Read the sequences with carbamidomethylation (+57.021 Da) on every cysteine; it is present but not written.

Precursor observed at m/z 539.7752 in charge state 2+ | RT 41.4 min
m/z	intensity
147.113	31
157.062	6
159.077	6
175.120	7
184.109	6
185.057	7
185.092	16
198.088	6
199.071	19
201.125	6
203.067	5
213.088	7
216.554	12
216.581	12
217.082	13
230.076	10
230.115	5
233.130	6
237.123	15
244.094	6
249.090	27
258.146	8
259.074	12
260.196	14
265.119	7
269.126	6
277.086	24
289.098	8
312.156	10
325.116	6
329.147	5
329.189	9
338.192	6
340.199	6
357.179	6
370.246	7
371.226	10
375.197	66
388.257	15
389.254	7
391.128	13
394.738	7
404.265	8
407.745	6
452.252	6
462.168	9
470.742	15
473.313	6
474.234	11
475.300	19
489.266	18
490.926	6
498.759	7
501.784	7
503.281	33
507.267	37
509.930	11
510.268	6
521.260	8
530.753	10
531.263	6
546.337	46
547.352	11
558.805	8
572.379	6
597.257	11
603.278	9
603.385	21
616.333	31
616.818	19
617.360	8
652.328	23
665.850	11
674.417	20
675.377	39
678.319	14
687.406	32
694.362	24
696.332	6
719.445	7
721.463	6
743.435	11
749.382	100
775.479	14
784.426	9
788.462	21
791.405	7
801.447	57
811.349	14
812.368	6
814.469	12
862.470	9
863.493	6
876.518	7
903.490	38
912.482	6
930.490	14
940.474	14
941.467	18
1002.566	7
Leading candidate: ESLPYNVEK
Reliability: 99%
PTMs: none
Error: +1.5 ppm
Bond coverage: 5 of 8
Observed mass: 1077.536 Da
Order not shown by the fragments: E1-S2, N6-E8
Ion assignments: y6+ (749.382), y6++ (375.197), y1+ (147.113), y5+ (652.328), b2-H2O+ (199.071), y4+ (489.266), b2+ (217.082), PYNV internal (474.234), b3-H2O+ (312.156), PYNVE internal (603.278), y7+ (862.470), y2-H2O+ (258.146), parent-NH3++ (531.263)

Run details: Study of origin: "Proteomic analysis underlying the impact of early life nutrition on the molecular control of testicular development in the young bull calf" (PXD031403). Species of origin: Bos taurus. Experimental condition: material: testes parenchyma. Digested with trypsin. How were the spectra acquired? On Q Exactive, using HCD.